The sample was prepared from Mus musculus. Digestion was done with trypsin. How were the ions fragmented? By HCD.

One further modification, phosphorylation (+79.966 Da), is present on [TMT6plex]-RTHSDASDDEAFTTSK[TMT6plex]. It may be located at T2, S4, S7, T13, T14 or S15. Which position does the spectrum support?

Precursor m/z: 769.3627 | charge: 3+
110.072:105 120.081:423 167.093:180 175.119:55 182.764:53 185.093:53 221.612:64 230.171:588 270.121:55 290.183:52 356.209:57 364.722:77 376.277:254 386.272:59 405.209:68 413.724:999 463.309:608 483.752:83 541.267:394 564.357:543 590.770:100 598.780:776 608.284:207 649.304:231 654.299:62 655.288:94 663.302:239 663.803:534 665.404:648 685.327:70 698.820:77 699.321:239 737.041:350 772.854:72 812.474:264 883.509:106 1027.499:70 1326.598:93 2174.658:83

The modification must be on S7, not on S4, to fit b4(2+) at 356.209 and b5(2+) at 413.724. Evidence: b4(2+) at 356.209 and b5(2+) at 413.724. Fits S7. Does not fit T2. S7 fits y4 at 665.404, y5 at 812.474 and y6 at 883.509; the alternative, T13, fails to. The site is S7, that is, [TMT6plex]-RTHSDAS[Phospho]DDEAFTTSK[TMT6plex].

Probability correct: 99%
Ions assigned:
110.072: Imm-H
120.081: Imm-F
230.171: tag ion
356.209: b4(2+)
376.277: y1
386.272: b1
405.209: b5-NH3(2+)
413.724: b5(2+)
463.309: y2
483.752: b7-H3PO4(2+)
541.267: b8-H3PO4(2+)
564.357: y3
598.780: b9-H3PO4(2+)
663.302: b10-H3PO4(2+)
665.404: y4
698.820: b11-H3PO4(2+)
812.474: y5
883.509: y6